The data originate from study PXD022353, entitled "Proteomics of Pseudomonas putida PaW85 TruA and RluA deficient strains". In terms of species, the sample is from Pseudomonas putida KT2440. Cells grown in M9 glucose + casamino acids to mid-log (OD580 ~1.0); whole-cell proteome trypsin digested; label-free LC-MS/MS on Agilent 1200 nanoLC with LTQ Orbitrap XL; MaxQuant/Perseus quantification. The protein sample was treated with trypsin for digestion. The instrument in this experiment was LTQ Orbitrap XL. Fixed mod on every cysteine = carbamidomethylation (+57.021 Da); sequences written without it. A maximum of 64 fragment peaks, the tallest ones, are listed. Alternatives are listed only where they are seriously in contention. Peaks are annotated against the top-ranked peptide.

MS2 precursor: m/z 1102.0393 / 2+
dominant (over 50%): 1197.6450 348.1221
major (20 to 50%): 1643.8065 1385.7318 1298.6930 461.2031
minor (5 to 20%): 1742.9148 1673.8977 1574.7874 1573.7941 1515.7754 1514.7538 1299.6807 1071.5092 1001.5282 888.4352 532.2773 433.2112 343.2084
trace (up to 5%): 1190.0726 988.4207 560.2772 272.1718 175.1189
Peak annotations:
- b_3, 348.1221
- a_4, 433.2112
- b_4, 461.2031
- y_5, 532.2773
- b_5, 560.2772
- y_8, 888.4352
- b_9-H2O, 988.4207
- y_9, 1001.5282
- y_11, 1197.6450
- y_12, 1298.6930
- y_13, 1385.7318
- y_14, 1514.7538
- y_15, 1643.8065
- y_16, 1742.9148
Proposed peptide: TMDLVEESTPVLNELANEAK
Confidence: confident, 99%
Other candidates: none found
Formula: C93H155N23O36S
Theoretical neutral mass: 2202.0726 Da
Precursor mass error: -3.9 ppm
Explained intensity: 82%
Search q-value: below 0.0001
Measured neutral mass: 2202.064 Da
Residues the ladder does not order: T1-D3, P10-V11, N13-L15, A16-K20